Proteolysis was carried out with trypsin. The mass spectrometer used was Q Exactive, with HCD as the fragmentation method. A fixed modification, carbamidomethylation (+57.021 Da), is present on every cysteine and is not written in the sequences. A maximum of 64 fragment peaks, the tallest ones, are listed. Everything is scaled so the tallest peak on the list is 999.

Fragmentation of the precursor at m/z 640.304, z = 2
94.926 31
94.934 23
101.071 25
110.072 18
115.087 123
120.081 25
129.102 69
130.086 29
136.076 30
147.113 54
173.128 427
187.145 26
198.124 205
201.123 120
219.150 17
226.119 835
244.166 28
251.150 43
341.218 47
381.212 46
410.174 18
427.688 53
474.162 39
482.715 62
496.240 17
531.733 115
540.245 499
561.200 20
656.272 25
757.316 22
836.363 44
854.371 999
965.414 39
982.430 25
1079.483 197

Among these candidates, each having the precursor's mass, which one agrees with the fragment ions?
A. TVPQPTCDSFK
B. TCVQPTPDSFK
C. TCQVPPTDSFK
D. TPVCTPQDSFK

A - TVPQPTCDSFK. Tally of matched b and y ions: 11 for A, 3 for B, 3 for C and 4 for D.

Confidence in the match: firm
Ion assignments: y7 854.371, int(PQ) 226.119, y9 2+ 540.245, a2 173.128, int(PQ-CO) 198.124, y9 1079.483, b2 201.123, y9-NH3 2+ 531.733, y1-H2O 129.102, y8-H2O 2+ 482.715, y1 147.113, y7 2+ 427.688, y3 381.212, y7-H2O 836.363, int(PTCD) 474.162, y1-NH3 130.086, imm(F) 120.081, y8 982.430, y5 656.272, imm(Q) 101.071, y6 757.316, int(PTCDS) 561.200, y4 496.240